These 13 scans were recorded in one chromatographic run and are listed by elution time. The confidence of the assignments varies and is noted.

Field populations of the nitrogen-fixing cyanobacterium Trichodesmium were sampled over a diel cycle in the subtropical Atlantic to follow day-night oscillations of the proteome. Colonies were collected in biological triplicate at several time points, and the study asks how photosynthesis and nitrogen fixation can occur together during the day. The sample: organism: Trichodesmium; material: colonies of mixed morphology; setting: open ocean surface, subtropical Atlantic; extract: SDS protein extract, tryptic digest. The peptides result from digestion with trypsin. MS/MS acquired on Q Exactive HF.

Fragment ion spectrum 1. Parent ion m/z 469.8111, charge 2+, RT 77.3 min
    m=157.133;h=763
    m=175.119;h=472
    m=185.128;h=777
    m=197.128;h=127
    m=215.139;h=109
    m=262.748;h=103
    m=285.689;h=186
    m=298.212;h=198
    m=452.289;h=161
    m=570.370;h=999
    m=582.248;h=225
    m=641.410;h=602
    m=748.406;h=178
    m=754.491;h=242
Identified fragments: 570.370 y4 | 185.128 b2 | 157.133 a2 | 641.410 y5 | 175.119 y1 | 754.491 y6 | 298.212 b3 | 285.689 y4++
Peptide: ALLAPLK(+57.02)R
Assignment confidence: leaning

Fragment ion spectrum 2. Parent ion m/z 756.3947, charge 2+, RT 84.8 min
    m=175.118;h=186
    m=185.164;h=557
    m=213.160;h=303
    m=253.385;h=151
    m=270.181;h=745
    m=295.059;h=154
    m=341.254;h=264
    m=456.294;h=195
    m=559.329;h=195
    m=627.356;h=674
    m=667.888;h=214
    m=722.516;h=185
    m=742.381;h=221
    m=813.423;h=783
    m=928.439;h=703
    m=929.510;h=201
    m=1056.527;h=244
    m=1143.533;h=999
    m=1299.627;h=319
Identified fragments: 1143.533 y11 | 813.423 y8 | 270.181 b3 | 928.439 y9 | 627.356 y6 | 185.164 a2 | 1299.627 y13 | 213.160 b2 | 742.381 y7 | 456.294 y4 | 175.118 y1
Peptide: IVGVSQDAN(+0.98)GNPALR
Assignment confidence: confident
Residues whose order the peaks leave open: I1-V2, S5-Q6, G10-N11, P12-L14

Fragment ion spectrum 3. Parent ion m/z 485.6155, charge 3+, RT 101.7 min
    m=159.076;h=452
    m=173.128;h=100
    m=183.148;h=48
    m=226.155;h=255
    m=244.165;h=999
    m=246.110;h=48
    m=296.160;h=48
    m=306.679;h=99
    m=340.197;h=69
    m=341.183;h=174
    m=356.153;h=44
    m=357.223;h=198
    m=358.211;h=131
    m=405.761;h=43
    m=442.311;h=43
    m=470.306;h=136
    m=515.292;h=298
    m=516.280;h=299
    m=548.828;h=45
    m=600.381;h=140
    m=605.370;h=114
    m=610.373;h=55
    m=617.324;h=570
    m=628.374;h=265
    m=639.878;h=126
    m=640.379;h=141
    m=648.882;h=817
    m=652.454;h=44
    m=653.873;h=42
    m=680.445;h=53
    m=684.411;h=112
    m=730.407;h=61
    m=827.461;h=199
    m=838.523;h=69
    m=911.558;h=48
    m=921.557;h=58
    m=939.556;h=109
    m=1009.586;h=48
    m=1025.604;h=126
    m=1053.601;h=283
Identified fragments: 244.165 y2 | 648.882 y12++ | 617.324 y6 | 159.076 b2 | 516.280 y5 | 515.292 b5 | 628.374 b6 | 226.155 y2-H2O | 827.461 y8 | 357.223 SVR(+14.02) internal | 341.183 y3-NH3 | 640.379 y12-NH3++ | 600.381 a6 | 470.306 SVR(+14.02)I internal | 358.211 y3 | 639.878 y12-H2O++ | 605.370 y11++ | 684.411 y13++ | 939.556 b9 | 838.523 b8 | 340.197 y3-H2O | 730.407 y7 | 921.557 b9-H2O | 610.373 b6-H2O | 246.110 b3
Peptide: SASVR(+14.02)IPLTGTNPK
Assignment confidence: fairly confident
Residues whose order the peaks leave open: V4-R5, G10-T11, P13-K14

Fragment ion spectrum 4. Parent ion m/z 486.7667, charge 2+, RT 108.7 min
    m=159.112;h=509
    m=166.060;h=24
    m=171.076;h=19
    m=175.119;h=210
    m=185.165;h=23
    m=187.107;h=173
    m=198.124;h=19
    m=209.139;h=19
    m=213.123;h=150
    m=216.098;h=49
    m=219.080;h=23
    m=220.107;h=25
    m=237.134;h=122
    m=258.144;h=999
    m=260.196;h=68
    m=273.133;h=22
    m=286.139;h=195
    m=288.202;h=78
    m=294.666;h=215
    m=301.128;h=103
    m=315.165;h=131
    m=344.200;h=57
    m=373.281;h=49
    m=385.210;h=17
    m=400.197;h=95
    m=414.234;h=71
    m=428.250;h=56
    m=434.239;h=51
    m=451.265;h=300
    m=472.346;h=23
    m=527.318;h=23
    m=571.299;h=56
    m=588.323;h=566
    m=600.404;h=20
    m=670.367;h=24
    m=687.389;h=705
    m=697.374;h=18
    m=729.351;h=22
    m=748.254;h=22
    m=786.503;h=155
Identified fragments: 258.144 a2 | 687.389 y5 | 588.323 y4 | 451.265 y3 | 294.666 y4++ | 175.119 y1 | 286.139 b2 | 237.134 VH internal | 301.128 HY internal | 400.197 VHY internal | 288.202 y2 | 344.200 y5++ | 571.299 y4-NH3 | 434.239 y3-NH3 | 670.367 y5-NH3 | 273.133 HY-CO internal | 209.139 VH-CO internal | 385.210 b3
Peptide: (+57.02)-DIVHYLR
Assignment confidence: tentative
Runners-up: D(+57.02)IVHYLR (doubtful)
These differ only in where the modification sits.

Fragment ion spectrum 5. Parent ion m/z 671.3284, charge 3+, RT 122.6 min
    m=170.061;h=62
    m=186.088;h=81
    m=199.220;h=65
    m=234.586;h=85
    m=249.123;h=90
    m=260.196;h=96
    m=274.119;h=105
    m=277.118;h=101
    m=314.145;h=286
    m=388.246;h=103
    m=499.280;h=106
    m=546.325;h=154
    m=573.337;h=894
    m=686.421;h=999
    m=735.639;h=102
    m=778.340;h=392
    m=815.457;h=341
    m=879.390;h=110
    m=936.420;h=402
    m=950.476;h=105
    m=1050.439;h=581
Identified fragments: 686.421 y6 | 573.337 y5 | 1050.439 b9 | 936.420 b8 | 778.340 b6 | 815.457 y7 | 314.145 GQQ internal | 879.390 b7 | 499.280 y4-NH3 | 277.118 FE internal | 260.196 y2 | 249.123 FE-CO internal | 186.088 GQ internal
Peptide: EYRVDN(+0.98)TGNFELGQQIK
Assignment confidence: fairly confident
Residues whose order the peaks leave open: E1-N6, G13-Q15, I16-K17

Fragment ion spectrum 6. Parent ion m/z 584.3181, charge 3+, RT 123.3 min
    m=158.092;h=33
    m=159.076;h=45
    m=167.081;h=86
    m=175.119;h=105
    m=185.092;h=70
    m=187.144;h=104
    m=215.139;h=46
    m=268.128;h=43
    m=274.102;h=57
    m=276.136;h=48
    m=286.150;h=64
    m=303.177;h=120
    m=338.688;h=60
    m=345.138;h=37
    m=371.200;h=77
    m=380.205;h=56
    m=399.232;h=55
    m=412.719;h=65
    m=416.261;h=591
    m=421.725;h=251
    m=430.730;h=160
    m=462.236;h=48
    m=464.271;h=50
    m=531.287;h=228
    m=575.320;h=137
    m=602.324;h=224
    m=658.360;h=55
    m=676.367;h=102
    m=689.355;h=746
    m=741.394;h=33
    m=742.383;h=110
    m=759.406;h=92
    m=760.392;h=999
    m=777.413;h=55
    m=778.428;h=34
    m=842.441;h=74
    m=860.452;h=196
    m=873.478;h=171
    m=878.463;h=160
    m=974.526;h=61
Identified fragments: 760.392 y8 | 689.355 y7 | 416.261 y4 | 531.287 y5 | 602.324 y6 | 860.452 b8-H2O | 873.478 y9 | 430.730 b8-H2O++ | 878.463 b8 | 575.320 b5 | 303.177 y3 | 742.383 y8-H2O | 187.144 LT-CO internal | 676.367 b6 | 759.406 b7-H2O | 286.150 y3-NH3 | 974.526 y10 | 338.688 b6++ | 274.102 SAD internal | 380.205 b7-H2O++ | 658.360 b6-H2O | 777.413 b7 | 399.232 y4-NH3 | 462.236 b4 | 276.136 b2 | 215.139 LT internal | 159.076 AS internal | 345.138 ASAD internal
Peptide: M(+15.99)KSVLTTTIASADLGGR(+14.02)
Assignment confidence: tentative

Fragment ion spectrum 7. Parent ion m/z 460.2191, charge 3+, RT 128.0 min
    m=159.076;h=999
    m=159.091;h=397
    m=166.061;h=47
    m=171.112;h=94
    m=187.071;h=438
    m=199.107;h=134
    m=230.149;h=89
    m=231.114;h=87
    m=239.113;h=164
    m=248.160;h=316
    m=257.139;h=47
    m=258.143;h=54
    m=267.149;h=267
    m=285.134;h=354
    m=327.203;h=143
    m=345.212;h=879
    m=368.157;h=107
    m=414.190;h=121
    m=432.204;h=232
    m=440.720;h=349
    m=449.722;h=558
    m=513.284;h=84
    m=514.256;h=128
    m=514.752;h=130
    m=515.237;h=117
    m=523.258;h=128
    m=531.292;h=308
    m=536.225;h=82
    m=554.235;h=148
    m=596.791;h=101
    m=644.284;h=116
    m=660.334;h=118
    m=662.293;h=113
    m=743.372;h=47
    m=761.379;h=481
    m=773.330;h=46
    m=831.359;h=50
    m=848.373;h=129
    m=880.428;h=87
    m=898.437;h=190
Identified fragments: 159.076 a2 | 345.212 y3 | 449.722 y7++ | 761.379 y6 | 187.071 b2 | 159.091 Imm-W | 285.134 FH internal | 440.720 y7-H2O++ | 248.160 y2 | 531.292 y4 | 432.204 FFH internal | 898.437 y7 | 239.113 HT internal | 554.235 HTEW internal | 327.203 y3-H2O | 199.107 PT internal | 523.258 y8++ | 660.334 y5 | 368.157 HTE internal | 596.791 y9++ | 171.112 PT-CO internal | 230.149 y2-H2O | 880.428 y7-H2O | 513.284 y4-H2O | 257.139 FH-CO internal | 743.372 y6-H2O
Peptide: GQ(+0.98)FFHTEWPTK
Assignment confidence: confident
Residues whose order the peaks leave open: G1-Q2, T10-K11

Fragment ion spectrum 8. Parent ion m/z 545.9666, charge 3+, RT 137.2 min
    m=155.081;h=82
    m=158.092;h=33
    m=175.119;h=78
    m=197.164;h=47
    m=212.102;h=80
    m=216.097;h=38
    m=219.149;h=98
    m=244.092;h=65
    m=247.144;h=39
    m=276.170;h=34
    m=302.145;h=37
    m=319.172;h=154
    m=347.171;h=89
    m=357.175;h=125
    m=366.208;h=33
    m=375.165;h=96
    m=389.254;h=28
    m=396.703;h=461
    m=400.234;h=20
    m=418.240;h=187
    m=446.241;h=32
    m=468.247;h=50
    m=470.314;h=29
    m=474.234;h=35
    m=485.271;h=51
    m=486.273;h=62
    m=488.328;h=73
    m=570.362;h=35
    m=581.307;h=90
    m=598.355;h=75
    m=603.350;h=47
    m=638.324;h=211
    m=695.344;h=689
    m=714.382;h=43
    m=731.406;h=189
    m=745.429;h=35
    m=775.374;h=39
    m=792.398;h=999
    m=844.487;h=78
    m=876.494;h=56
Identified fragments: no ion series assigned
Peptide: not identified

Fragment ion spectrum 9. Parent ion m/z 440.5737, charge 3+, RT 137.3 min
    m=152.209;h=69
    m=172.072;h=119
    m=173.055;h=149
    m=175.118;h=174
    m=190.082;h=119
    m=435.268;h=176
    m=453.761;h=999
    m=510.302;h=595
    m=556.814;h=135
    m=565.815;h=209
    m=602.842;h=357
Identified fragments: 453.761 y7++ | 510.302 y8++ | 565.815 y9-H2O++ | 175.118 y1 | 172.072 b2
Peptide: NGEITVREFVR
Assignment confidence: tentative
Runners-up: NGEISVR(+14.02)EFVR (doubtful); NGEISVRE(+14.02)FVR (doubtful)

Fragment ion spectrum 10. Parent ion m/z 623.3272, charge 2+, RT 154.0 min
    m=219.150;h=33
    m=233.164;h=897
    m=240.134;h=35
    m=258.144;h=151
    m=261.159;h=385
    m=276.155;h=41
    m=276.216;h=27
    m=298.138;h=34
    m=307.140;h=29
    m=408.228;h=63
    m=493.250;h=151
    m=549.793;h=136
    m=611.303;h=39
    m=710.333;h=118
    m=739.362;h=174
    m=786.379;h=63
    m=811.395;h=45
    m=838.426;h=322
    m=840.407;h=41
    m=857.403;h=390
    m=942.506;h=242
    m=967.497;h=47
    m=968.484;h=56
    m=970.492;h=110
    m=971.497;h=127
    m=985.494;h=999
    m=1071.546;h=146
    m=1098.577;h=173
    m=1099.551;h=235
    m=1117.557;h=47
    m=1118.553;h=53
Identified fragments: 985.494 y8 | 233.164 a2 | 261.159 b2 | 838.426 y7 | 942.506 a8 | 1099.551 b9 | 739.362 y6 | 1098.577 y9 | 258.144 y2-H2O | 493.250 y8++ | 1071.546 a9 | 549.793 y9++ | 971.497 b8 iso1 | 970.492 b8 | 408.228 b3 | 786.379 b6 | 276.155 y2 | 611.303 y5
Peptide: FLFVQEAIEK with a sodium ion in place of a proton (+21.982 Da); the site is not settled
Assignment confidence: fairly confident

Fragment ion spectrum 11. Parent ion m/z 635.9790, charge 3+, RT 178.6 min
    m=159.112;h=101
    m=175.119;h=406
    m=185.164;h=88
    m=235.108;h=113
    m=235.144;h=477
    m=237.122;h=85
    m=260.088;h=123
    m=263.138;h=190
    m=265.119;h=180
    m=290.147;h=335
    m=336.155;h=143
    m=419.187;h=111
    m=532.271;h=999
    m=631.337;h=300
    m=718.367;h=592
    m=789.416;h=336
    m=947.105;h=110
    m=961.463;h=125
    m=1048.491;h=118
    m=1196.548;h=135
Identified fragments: no ion series assigned
Peptide: not identified

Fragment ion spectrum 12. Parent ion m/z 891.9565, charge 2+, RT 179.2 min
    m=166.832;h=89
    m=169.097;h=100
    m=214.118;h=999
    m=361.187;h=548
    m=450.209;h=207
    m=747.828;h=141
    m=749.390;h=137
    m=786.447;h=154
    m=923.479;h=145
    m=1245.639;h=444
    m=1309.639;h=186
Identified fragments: 214.118 b2 | 361.187 b3 | 1245.639 y13-CH4SO | 450.209 y4 | 1309.639 y13 | 786.447 y8-CH4SO | 749.390 y7
Peptide: VNFIDSSGLTSLVAGM(+15.99)R
Assignment confidence: fairly confident
Cleavage: one end was not made by the enzyme; Residues whose order the peaks leave open: V1-N2, D5-T10, S11-V13, A14-R17

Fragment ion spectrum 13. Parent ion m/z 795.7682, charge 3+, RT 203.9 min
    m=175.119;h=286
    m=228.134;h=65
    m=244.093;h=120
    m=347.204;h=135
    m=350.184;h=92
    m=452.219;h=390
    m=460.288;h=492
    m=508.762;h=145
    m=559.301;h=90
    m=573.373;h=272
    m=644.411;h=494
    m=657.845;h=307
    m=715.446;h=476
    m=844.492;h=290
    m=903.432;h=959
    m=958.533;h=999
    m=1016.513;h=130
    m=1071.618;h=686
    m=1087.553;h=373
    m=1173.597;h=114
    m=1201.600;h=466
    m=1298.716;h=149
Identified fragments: no ion series assigned
Peptide: none found